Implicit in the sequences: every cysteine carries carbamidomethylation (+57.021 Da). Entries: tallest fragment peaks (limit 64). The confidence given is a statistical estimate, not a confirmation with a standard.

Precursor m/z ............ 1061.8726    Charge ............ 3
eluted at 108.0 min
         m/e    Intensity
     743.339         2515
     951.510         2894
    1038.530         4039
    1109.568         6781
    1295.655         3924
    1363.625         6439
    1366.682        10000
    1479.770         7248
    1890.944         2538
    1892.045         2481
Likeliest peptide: STFNNTIVSITDPSGAVIAWASSGGVGFKGSR
Match probability: 60%
Not ruled out: -
Precursor neutral mass: 3182.596 Da
Annotated peaks: [(951.51, "y10"), (1038.53, "y11"), (1109.57, "y12"), (1295.66, "y13"), (1366.68, "y14"), (1479.77, "y15")]

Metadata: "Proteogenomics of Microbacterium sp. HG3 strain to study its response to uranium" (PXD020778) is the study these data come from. Sample: Microbacterium sp. The digest was prepared with trypsin. Instrument for these spectra: Q Exactive HF.